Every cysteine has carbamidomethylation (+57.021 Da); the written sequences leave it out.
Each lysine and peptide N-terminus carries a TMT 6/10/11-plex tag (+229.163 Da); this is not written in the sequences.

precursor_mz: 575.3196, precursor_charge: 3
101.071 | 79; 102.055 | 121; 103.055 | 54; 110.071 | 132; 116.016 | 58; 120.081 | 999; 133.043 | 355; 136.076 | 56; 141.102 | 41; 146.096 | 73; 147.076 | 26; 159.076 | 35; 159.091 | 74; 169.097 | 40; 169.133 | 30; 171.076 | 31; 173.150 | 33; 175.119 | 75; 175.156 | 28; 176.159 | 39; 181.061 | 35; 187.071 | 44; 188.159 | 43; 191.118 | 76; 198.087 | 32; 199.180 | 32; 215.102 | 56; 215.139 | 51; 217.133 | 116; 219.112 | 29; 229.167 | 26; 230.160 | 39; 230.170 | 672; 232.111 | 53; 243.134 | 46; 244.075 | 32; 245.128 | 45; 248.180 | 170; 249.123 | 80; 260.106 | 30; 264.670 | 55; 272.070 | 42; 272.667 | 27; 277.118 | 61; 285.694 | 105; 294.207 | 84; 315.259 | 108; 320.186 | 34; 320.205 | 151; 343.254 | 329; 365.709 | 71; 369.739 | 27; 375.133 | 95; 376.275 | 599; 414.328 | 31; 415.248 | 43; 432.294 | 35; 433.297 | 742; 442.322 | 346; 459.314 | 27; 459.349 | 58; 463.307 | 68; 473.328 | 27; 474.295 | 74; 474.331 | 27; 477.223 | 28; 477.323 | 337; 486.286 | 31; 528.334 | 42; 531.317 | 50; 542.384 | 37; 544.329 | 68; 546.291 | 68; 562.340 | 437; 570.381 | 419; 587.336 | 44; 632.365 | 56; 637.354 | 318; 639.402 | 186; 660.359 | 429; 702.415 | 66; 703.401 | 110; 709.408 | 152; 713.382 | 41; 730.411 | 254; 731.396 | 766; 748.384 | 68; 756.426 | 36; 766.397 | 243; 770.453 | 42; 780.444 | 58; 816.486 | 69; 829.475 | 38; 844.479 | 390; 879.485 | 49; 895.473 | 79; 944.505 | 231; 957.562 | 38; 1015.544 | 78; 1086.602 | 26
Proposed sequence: LVQCVDAFEGK
P(correct): 99%
Not ruled out: nothing close
PTMs: only the fixed ones | Chemical formula: C71[13C]8H128N16[15N]2O22S | Theoretical neutral mass: 1722.9380 Da | Bond coverage: 10 of 10 | Source protein: Myosin light chain kinase, smooth muscle (MYLK, A0A669DNV4) | Organism: Oreochromis niloticus | Observed mass: 1722.937 Da
Peak assignments:
| m/z | ion |
|---|---|
| 101.071 | immonium Q |
| 102.055 | immonium E |
| 120.081 | immonium F |
| 133.043 | immonium C(cam) |
| 230.170 | tag ion |
| 272.667 | y3-H2O(2+) |
| 315.259 | a1 |
| 343.254 | b1 |
| 375.133 | int CVD |
| 376.275 | y1 |
| 414.328 | a2 |
| 433.297 | y2 |
| 442.322 | b2 |
| 542.384 | a3 |
| 544.329 | y3-H2O |
| 562.340 | y3 |
| 570.381 | b3 |
| 702.415 | a4 |
| 709.408 | y4 |
| 713.382 | b4-NH3 |
| 730.411 | b4 |
| 780.444 | y5 |
| 829.475 | b5 |
| 895.473 | y6 |
| 944.505 | b6 |
| 1015.544 | b7 |

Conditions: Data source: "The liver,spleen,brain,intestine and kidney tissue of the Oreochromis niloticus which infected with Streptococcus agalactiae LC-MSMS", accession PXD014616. Sample species: Oreochromis niloticus niloticus. Recorded for this sample: fraction: 10. Digestion was done with trypsin. Mass spectrometer: Q Exactive. Fragmentation method: HCD.